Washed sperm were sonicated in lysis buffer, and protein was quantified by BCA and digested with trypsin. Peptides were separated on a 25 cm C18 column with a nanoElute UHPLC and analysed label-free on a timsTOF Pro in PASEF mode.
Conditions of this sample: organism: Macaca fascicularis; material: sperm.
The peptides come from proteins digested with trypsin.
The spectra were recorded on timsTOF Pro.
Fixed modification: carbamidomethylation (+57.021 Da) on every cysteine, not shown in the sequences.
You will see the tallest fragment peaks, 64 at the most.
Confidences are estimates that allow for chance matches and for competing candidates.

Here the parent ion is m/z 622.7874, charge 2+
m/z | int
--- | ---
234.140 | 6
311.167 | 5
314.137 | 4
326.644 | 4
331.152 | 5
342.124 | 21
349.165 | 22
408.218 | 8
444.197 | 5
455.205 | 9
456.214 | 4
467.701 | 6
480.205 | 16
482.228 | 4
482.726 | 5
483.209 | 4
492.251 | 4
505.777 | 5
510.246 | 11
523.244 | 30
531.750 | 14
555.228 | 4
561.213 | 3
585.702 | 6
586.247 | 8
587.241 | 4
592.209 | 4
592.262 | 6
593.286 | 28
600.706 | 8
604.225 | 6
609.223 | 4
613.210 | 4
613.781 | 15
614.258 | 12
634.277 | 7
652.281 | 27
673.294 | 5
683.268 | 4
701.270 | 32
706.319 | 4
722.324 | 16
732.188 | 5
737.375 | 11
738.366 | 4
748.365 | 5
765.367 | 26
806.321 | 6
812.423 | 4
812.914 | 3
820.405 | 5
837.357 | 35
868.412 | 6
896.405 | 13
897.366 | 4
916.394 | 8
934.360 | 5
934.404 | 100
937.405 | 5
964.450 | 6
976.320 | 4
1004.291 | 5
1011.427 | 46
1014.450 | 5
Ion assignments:
| m/z | ion |
|---|---|
| 234.140 | y2+ +SK |
| 349.165 | y3+ +D |
| 480.205 | y4+ +M |
| 593.286 | y5+ +L |
| 722.324 | y6+ +E |
| 837.357 | y7+ +D |
| 934.404 | y8+ +P |
| 467.701 | y8++ |
| 531.750 | y9++ +K |
| 311.167 | b3+ +[-18.0106]-EAK |
| 408.218 | b4+ +P |
| 523.244 | b5+ +D |
| 652.281 | b6+ +E |
| 326.644 | b6++ |
| 765.367 | b7+ +L |
| 896.405 | b8+ +M |
| 1011.427 | b9+ +D |
| 331.152 | y3-H2O+ |
| 916.394 | y8-H2O+ |
| 634.277 | b6-H2O+ |
| 737.375 | a7+ |
| 868.412 | a8+ |
| 613.781 | prec-H2O++ |
| 342.124 | internal-PDE |
| 455.205 | internal-PDEL |
| 586.247 | internal-PDELM |
| 701.270 | internal-PDELMD |
Shortlist:
#1 [-18.0106]-EAKPDELMDSK (confidence 0.75)